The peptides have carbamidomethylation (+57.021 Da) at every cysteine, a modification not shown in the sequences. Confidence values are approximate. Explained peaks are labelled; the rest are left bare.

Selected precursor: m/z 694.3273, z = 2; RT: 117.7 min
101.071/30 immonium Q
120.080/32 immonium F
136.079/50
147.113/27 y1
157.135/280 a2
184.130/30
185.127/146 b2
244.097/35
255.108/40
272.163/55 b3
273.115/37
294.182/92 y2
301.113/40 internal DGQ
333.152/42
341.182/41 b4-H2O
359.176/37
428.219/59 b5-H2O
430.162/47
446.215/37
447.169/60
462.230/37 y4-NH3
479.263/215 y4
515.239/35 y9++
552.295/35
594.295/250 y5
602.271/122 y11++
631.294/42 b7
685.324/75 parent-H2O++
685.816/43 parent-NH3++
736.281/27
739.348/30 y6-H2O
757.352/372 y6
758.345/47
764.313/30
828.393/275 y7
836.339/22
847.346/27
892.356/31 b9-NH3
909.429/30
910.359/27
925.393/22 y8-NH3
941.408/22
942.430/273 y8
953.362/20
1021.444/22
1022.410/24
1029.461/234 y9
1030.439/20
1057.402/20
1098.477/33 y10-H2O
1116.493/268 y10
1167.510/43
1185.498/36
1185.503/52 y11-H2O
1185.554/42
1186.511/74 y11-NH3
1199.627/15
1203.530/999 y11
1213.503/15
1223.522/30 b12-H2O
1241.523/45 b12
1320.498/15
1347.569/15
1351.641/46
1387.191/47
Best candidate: AISSSNAYDGQFK
Estimated confidence: 0.99
Cleavages seen: 10 of 12; Neutral mass: 1386.640 Da; Order taken from the database: A1-I2, G10-Q11

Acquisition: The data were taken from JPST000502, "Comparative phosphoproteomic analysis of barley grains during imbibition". Conditions of this sample: organism: Hordeum vulgare; strain: Golden Promise; material: embryo; extract: phosphopeptide enrichment (HAMMOC, titania). Digest: trypsin. For these measurements the instrument was TripleTOF 5600.